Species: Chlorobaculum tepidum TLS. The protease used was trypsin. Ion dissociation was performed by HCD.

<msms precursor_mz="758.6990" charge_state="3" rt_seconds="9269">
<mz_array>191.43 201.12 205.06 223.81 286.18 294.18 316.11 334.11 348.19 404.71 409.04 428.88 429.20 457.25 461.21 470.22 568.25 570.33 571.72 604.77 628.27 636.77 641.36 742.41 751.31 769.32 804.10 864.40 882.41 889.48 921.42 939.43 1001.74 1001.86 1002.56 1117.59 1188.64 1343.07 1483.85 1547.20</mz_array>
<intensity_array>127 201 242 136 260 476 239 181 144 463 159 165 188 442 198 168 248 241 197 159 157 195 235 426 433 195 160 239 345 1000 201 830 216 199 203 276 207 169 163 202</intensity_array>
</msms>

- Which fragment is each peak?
  y2 at 294.18; y3 at 457.25; y4 at 570.33; y5 at 641.36; y6 at 742.41; y7 at 889.48; y8 at 1002.56; y9 at 1117.59; y10 at 1188.64; b6 at 568.25; b9 at 769.32; b10 at 882.41; b11 at 939.43; b11++ at 470.22; b14++ at 636.77; b9-H2O at 751.31; b10-H2O at 864.40; b11-H2O at 921.42; b11-H2O++ at 461.21; int SL at 201.12; int GM[+15.9949] at 205.06; int TAL at 286.18; int M[+15.9949]AD at 334.11; int ALY at 348.19

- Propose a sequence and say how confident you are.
  ANSGHTGGSLGM[+15.9949]ADIFTALYFK [0.99]

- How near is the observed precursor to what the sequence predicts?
  Since the calculated m/z is 758.7002, the error works out to -1.5 ppm.